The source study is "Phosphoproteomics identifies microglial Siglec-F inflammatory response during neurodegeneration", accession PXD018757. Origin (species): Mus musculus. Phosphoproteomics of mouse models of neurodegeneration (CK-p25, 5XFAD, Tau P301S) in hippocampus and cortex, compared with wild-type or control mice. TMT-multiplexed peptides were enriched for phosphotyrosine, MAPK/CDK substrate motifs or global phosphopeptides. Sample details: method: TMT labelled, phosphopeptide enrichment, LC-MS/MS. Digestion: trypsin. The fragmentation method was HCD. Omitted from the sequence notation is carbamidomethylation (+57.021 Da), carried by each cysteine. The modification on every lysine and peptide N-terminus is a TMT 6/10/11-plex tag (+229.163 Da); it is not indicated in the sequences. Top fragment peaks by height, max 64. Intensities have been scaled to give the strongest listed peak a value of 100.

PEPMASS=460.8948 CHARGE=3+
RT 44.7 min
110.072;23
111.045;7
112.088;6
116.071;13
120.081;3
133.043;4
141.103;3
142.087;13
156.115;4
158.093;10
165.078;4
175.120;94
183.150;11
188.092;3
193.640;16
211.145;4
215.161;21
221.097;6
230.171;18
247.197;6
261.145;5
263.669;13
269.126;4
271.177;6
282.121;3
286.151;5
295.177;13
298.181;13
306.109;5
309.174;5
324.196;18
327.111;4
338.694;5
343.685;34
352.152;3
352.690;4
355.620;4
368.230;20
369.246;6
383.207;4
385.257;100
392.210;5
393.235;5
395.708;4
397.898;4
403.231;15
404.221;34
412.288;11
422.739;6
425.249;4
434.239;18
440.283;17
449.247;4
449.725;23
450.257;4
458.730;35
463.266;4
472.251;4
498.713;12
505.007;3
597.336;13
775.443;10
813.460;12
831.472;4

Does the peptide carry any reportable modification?
Yes, the peptide carries phosphorylation on S4.

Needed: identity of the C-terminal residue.
Arginine [R].

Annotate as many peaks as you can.
| m/z | ion |
|---|---|
| 175.120 | y1 +R |
| 385.257 | y3 +PL |
| 597.336 | y5 +PD |
| 193.640 | b1²⁺ +R |
| 309.174 | b3²⁺ +AC |
| 498.713 | b6²⁺ +S(+79.97)PD |
| 158.093 | y1-NH3 |
| 271.177 | y2-NH3 |
| 368.230 | y3-NH3 |
| 440.283 | b2-NH3 |
| 343.685 | b4-H3PO4²⁺ |
| 392.210 | b5-H3PO4²⁺ |
| 449.725 | b6-H3PO4²⁺ |
| 183.150 | int. PL-CO |
| 211.145 | int. PL |
| 112.088 | immonium R-NH3 |
| 133.043 | immonium C(cam) |
| 230.171 | cleaved tag |

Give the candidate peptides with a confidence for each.
#1 RACS(+79.97)PDPLR - 99%

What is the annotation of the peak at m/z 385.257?
The peak at m/z 385.257 belongs to y3, i.e. the last 3 residues (PLR), charge 1+.

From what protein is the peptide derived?
Tyrosine-protein phosphatase non-receptor type 13 (Ptpn13, Q64512), residues 2056 to 2064.